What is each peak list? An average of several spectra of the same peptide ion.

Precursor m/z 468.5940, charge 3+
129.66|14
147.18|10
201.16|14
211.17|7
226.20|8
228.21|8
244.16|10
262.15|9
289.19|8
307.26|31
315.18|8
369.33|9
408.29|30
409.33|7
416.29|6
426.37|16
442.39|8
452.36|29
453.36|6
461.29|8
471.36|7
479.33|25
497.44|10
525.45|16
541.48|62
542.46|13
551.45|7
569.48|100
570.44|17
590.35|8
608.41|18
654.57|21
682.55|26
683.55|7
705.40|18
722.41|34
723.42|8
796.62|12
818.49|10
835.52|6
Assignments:
b5: 569.48
a5: 541.48
y6: 722.41
y2: 307.26
y3: 408.29
b4-H2O: 452.36
b6: 682.55
y4: 479.33
y6-NH3: 705.40
y5: 608.41
b5 iso1: 570.44
b7: 796.62
y7-NH3: 818.49
y1: 147.18
b3: 369.33
y5-H2O: 590.35
y4-H2O: 461.29
a2: 228.21
a4: 442.39
y2-H2O: 289.19
y6 iso1: 723.42
b5-H2O: 551.45
b6 iso1: 683.55
y7: 835.52
Proposed peptide: RVLTVLNEATC(cam)K
Certainty: 0.99
Runners-up: none
Elemental formula: C59H106N18O19S
Bond coverage: 8 of 11

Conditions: This one is from Zea mays. The spectra were recorded with HCD fragmentation. Fragment tolerance: 0.5 m/z.